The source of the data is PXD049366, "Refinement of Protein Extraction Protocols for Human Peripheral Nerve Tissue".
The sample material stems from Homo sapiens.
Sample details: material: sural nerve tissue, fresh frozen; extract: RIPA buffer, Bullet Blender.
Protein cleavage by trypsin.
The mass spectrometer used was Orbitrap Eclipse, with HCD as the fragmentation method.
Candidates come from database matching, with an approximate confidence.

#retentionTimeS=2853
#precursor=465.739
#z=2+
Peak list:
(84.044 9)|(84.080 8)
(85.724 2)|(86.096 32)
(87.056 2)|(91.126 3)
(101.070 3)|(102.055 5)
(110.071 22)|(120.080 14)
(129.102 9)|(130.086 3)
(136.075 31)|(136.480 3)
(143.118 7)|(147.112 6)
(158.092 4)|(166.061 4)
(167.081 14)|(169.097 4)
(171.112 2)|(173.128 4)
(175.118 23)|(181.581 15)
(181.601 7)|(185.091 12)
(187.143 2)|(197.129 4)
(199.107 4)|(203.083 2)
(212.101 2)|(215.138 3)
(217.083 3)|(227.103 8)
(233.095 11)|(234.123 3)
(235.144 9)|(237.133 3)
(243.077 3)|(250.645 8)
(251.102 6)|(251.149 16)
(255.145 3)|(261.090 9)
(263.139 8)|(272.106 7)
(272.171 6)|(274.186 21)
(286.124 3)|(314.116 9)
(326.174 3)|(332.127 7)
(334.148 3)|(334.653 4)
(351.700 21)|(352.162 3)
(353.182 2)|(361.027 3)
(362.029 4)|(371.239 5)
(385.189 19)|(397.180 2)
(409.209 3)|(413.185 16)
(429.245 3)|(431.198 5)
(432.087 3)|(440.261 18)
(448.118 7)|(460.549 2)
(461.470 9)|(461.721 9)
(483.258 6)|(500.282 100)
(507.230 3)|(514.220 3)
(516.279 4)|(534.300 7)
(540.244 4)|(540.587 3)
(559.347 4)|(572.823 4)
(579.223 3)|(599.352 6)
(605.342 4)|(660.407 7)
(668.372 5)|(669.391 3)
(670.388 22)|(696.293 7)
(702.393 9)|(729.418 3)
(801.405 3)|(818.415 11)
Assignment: EMAVPEVR
Conf.: 98%
Also possible: n/a
Modified residues: none
Backbone bonds with an ion: 5 of 7
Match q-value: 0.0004
Taxon: Homo sapiens
Neutral mass: 929.463 Da
Order not shown by the fragments: E1-M2, P5-E6
Peak identities: 84.04 -> imm(E-H2O), 102.06 -> a1, 158.09 -> y1-NH3, 175.12 -> y1, 233.10 -> a2, 243.08 -> b2-H2O, 250.65 -> y4 2+, 261.09 -> b2, 274.19 -> y2, 314.12 -> b3-H2O, 332.13 -> b3, 413.19 -> b4-H2O, 431.20 -> b4, 483.26 -> y4-NH3, 500.28 -> y4, 599.35 -> y5, 670.39 -> y6